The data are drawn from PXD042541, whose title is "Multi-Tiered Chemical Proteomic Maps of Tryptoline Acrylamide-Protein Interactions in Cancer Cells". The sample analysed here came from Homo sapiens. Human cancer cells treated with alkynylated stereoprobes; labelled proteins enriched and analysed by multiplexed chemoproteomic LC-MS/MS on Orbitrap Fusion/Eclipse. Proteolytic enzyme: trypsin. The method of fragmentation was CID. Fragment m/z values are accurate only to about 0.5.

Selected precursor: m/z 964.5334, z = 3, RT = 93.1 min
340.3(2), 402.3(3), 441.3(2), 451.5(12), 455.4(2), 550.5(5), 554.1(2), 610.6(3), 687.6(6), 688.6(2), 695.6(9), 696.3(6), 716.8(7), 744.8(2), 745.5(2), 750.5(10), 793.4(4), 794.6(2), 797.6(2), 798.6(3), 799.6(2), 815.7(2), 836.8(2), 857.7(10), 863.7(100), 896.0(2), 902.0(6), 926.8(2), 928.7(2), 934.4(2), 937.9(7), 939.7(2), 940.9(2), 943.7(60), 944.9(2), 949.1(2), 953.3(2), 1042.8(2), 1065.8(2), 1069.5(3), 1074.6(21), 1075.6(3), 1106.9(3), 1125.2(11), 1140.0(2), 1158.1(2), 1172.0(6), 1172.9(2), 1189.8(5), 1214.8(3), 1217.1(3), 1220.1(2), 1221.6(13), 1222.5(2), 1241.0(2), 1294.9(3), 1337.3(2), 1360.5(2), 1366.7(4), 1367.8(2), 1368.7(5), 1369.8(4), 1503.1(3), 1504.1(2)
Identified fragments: b3 (402.3), y1 (451.5), y2 (550.5), y7²⁺ (610.6), y3 (687.6), y3 iso1 (688.6), y9²⁺ (695.6), b6 (745.5), y14³⁺ (750.5), y4-NH3 (798.6), y4-NH3 iso1 (799.6), y4 (815.7), y17³⁺ (863.7), y5 (943.7), y13²⁺ (1074.6), y6 (1106.9)
Putative IDs:
* [Acetyl]-M[Oxidation]DPLETPIK[TMTpro]DGILYQQHVK[TMTpro]	99%
Modifications: acetylation on the N-terminus, oxidation on M1, a TMTpro tag on K9 and a TMTpro tag on K19
Formula: C118[13C]14H213N27[15N]4O38S
Monoisotopic mass: 2890.5760 Da
Backbone bonds with an ion: 12 of 18
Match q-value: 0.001
Taxon: Homo sapiens
Observed mass: 2890.578 Da
Order not fixed by the main ion series: M1-D2, L4-E5, P7-D10, G11-I12